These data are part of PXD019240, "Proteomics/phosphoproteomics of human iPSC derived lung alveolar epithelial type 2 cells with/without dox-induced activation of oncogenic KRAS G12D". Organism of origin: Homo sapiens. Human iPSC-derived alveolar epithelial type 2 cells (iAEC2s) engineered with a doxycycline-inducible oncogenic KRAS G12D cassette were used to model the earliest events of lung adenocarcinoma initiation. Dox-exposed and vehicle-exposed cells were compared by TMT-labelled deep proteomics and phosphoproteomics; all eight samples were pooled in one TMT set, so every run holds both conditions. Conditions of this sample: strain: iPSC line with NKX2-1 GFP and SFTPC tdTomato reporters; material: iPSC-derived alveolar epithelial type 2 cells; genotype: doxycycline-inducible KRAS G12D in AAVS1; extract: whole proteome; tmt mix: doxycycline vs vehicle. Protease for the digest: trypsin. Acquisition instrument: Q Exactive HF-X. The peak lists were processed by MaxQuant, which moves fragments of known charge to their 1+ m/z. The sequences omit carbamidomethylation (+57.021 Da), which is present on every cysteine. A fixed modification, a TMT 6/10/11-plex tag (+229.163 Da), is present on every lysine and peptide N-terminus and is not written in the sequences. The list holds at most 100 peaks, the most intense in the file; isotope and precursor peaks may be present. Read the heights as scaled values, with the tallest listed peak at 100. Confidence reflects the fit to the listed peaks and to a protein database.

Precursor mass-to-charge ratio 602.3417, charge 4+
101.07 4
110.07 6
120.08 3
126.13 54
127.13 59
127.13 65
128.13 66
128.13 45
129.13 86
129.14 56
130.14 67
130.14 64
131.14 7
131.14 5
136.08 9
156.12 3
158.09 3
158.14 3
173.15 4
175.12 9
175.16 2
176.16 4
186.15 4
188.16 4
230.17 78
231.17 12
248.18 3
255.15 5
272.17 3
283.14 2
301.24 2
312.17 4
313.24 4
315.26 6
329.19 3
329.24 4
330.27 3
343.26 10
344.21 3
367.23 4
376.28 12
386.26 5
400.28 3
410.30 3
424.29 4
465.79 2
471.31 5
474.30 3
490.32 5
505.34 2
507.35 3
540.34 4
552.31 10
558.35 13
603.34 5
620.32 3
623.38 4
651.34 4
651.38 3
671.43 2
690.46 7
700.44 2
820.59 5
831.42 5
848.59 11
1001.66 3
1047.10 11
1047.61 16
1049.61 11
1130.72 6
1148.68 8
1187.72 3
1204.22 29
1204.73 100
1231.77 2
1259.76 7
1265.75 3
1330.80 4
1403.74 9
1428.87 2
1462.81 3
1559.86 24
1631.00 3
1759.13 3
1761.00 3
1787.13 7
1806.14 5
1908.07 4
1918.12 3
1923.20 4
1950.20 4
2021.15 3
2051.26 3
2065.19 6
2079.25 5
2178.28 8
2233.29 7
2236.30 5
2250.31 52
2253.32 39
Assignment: VAASIGNAQKLPM[+15.9949]CDK (0.90)
Molecular formula: C95[13C]12H183N24[15N]3O30S2
Bonds covered: 7 of 15
Source protein: PDZ and LIM domain protein 1 (PDLIM1, O00151)
Residues: 247-262
Organism: Homo sapiens
Order not fixed by the main ion series: G6-M13, C14-D15
Annotation: 101.07 imm. Q; 126.13 reporter ion; 127.13 reporter ion; 127.13 reporter ion; 128.13 reporter ion; 128.13 reporter ion; 129.13 reporter ion; 129.14 reporter ion; 130.14 reporter ion; 130.14 reporter ion; 131.14 reporter ion; 131.14 reporter ion; 230.17 intact tag; 231.17 intact tag M+1; 301.24 a1; 329.24 b1; 376.28 y1; 400.28 b2; 471.31 b3; 540.34 b4-H2O; 558.35 b4; 651.34 y3; 671.43 b5; 831.42 y5-CH4SO